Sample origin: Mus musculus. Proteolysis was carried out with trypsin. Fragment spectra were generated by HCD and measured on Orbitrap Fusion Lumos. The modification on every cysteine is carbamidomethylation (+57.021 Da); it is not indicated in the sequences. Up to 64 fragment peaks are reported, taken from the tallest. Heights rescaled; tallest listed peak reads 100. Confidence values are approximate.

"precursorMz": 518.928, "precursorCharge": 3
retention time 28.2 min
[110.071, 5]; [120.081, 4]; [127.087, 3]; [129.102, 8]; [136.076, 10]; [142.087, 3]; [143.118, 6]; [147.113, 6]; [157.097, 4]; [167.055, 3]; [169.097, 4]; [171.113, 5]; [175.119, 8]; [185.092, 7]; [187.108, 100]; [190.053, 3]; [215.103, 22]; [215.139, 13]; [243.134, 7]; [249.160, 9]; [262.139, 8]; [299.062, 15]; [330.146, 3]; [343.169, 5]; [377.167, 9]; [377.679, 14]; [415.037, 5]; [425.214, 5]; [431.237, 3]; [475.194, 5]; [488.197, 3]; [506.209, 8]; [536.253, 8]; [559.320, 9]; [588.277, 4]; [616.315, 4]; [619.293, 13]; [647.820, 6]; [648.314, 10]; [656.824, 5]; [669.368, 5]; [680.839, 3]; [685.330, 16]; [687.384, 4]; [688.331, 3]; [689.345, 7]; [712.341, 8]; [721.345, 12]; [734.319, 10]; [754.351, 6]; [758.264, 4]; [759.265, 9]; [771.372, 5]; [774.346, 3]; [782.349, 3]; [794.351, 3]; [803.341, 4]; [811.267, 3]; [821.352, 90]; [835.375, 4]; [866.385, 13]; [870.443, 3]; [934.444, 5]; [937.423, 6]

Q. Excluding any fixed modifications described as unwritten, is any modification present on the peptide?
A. Yes - oxidation on M7.

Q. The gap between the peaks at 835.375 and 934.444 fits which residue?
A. Taking the difference yields 99.069, in agreement with valine (V), residue mass 99.068.

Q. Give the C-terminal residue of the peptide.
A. That is arginine (R).

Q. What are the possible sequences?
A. LEQLHVM(ox)QEQQR - secure, 99%

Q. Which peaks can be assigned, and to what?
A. imm H at 110.071, y1 at 175.119, a2 at 215.139, b2 at 243.134, b7-H2O²⁺ at 425.214, y3 at 431.237, y8²⁺ at 536.253, y10-H2O²⁺ at 647.820, y10-NH3²⁺ at 648.314, y10²⁺ at 656.824, y5 at 688.331, y11-CH4SO²⁺ at 689.345, y11-H2O²⁺ at 712.341, y11²⁺ at 721.345, y6-CH4SO at 771.372, y6 at 835.375, y7-CH4SO at 870.443, y7 at 934.444
Probable second peptide in the scan: DVSDIEDDK, 2+, precursor 518.23. Ions: y1 at 147.113, b2 at 215.103, y2 at 262.139, y3 at 377.167, y4 at 506.209, y5 at 619.293, y6 at 734.319, y7 at 821.352